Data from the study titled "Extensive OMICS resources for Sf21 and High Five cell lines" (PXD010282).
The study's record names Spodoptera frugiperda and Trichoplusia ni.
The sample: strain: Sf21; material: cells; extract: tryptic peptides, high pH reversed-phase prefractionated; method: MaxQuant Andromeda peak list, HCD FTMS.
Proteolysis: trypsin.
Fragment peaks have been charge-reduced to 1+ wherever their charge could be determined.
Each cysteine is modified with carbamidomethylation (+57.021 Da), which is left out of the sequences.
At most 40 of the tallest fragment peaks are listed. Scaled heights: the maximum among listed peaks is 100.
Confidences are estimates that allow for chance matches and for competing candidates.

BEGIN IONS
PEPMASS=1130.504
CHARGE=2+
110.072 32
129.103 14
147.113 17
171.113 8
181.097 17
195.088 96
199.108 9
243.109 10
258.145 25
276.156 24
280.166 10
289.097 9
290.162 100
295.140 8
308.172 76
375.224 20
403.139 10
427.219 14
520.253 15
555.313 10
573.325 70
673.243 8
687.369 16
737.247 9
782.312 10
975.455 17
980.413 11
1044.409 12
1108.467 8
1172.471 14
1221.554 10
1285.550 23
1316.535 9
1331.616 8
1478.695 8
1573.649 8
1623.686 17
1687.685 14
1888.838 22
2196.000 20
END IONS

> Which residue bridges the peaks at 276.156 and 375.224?
The separation is 99.068, consistent with valine (V) at residue mass 99.068.

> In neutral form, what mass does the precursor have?
Subtract 1.00728 from the m/z and multiply the result by 2: 2258.993 Da.

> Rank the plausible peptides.
HGLPDM[Oxidation]DFDQLCQNPTVEK
Match confidence: 99%

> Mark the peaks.
110.072	imm(H)
129.103	y1-H2O+
147.113	y1+
171.113	internal GL
181.097	internal PT-H2O
195.088	b2+
199.108	internal PT
243.109	internal QN
258.145	y2-H2O+
276.156	y2+
289.097	internal CQ
290.162	b3-H2O+
308.172	b3+
375.224	y3+
403.139	internal CQN
427.219	internal PTVE
520.253	b5+
555.313	y5-H2O+
573.325	y5+
687.369	y6+
737.247	internal PDM[Oxidation]DFD
782.312	b7+
975.455	y8+
980.413	b9-CH4SO+
1044.409	b9+
1108.467	b10-CH4SO+
1172.471	b10+
1221.554	b11-CH4SO+
1285.550	b11+
1331.616	y11+
1478.695	y12+
1573.649	b13+
1623.686	b14-CH4SO+
1687.685	b14+
1888.838	y16-CH4SO+

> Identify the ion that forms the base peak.
The peak at m/z 290.162 is b3-H2O+: the first 3 residues (HGL), charge 1+ after loss of water.